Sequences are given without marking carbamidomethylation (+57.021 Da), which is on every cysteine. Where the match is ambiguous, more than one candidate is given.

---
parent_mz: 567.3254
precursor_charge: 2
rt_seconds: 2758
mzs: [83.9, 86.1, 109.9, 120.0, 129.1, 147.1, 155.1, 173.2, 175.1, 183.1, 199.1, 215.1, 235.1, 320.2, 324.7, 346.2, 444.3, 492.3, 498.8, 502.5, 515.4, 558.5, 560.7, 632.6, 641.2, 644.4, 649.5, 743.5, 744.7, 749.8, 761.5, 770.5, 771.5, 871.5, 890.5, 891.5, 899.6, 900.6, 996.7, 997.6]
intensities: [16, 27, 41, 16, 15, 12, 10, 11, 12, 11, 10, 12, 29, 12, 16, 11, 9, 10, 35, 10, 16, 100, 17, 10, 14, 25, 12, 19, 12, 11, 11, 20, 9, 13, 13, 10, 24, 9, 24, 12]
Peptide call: ESRLFGAVVR (98%)
Modifications: none
Formula: C50H84N16O14
Theoretical neutral mass: 1132.6353 Da
Error: +0.8 ppm
Matched intensity: 31%
Bonds covered: 3 of 9
Species: Homo sapiens
Residues the ladder does not order: E1-L4, F5-G6, A7-V9
Fragment annotation:
m/z 558.5: precursor-H2O++
m/z 86.1: Imm-L/I
m/z 743.5: b7-H2O or y7-H2O
m/z 120.0: Imm-F
m/z 324.7: y6++
m/z 175.1: y1
m/z 761.5: y7 or b7
m/z 199.1: b2-H2O
m/z 444.3: y4

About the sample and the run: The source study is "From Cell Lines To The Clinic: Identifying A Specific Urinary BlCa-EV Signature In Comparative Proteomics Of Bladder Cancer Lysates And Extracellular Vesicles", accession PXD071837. Taxonomy: Homo sapiens. The digestion used trypsin. Fragment spectra were generated by HCD and measured on Orbitrap Eclipse. Expect fragment mass errors of up to 0.5 m/z.